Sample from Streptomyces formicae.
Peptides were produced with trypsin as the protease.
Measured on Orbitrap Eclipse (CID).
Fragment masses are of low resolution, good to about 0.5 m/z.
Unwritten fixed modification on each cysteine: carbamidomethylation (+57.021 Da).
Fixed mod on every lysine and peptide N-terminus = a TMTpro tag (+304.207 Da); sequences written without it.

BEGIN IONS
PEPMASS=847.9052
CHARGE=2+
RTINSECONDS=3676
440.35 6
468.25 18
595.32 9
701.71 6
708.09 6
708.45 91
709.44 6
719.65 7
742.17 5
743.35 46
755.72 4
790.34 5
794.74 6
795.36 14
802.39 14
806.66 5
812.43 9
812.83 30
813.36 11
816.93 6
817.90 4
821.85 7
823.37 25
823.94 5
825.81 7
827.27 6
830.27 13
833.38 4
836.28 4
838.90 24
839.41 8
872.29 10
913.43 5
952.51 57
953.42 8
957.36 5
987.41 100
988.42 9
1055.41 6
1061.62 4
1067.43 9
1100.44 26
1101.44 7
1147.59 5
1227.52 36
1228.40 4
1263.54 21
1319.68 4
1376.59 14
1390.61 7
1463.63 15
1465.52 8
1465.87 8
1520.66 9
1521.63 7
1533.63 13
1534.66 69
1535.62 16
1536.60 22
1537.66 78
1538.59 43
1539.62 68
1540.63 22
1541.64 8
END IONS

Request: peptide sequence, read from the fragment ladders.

Converting the precursor at m/z 847.9052 (2+) to neutral mass gives 1693.796 Da.

The y ladder begins at 19.018 (water plus a proton) and is read from the C-terminus:
y? 595.32: +576.30 = an unassigned stretch
y? 708.45: +113.13 = L/I
y? 823.37: +114.92 = D
y? 952.51: +129.14 = E
y? 1067.43: +114.92 = D
y? 1227.52: +160.09 = C(+57.02)
Interval from the last y ion to the full peptide (MH+): 467.28 = Y with the terminal +304.21

b-ion ladder, read starting at the N-terminus, from a single proton (1.007):
b1 468.25: +467.24 = Y with the terminal +304.21
b3 743.35: +275.10 = a gap that fits C(+57.02) + D, or F + Q, or M(+15.99) + Q (order open)
b4 872.29: +128.94 = E
b5 987.41: +115.12 = D
b6 1100.44: +113.03 = L/I
b7 1263.54: +163.10 = Y
b8 1376.59: +113.05 = L/I
b9 1463.63: +87.04 = S
b10 1520.66: +57.03 = G
The last b ion falls 156.13 short of MH+ minus water, which corresponds to R

The sequence assigned to this spectrum is YCDEDIYLSGR, and its computed mass is 1693.794 Da. The masses do not tell L from I, so that choice is not read from the ladders.

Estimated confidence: 99%
Assigned peaks: {"440.35": "a1", "468.25": "b1", "595.32": "y5", "708.45": "y6", "709.44": "y6 isotope", "743.35": "b3", "823.37": "y7", "838.90": "prec-18^2", "872.29": "b4", "952.51": "y8", "953.42": "y8 isotope", "987.41": "b5", "988.42": "b5 isotope", "1067.43": "y9", "1100.44": "b6", "1101.44": "b6 isotope", "1227.52": "y10", "1228.40": "y10 isotope", "1263.54": "b7", "1376.59": "b8", "1463.63": "b9", "1520.66": "b10", "1521.63": "b10 isotope"}